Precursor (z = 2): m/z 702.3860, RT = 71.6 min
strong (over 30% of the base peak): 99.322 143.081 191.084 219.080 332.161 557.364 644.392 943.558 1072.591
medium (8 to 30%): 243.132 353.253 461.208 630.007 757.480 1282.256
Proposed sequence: SMLEWLSPSLLK
Conf.: 0.99
Lower-ranked matches: none
Chemical formula: C65H106N14O18S
Calculated monoisotopic mass: 1402.7530 Da
Precursor mass error: +3.1 ppm
Matched intensity: 79%
Backbone bonds with an ion: 6 of 11
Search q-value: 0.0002
From protein: Cleavage factor two protein 2 (CFT2, Q12102)
Position in protein: 295-306
Residues whose order the peaks leave open: S1-M2, P8-K12
Assignments:
m/z 191.084: a2
m/z 219.080: b2
m/z 243.132: int LE
m/z 332.161: b3
m/z 461.208: b4
m/z 557.364: y5
m/z 644.392: y6
m/z 757.480: y7
m/z 943.558: y8
m/z 1072.591: y9

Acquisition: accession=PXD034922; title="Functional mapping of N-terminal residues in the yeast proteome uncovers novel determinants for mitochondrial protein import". The biological material was derived from Saccharomyces cerevisiae. Sample conditions: strain: BY4741; material: cells; genotype: ARD1-protein A tagged; treatment: bait Ard1p (NatA); extract: IgG affinity purification of translating ribosomes (sel-TRAP). The peptides result from digestion with trypsin. The measurements used Q Exactive as the mass spectrometer and HCD for fragmentation.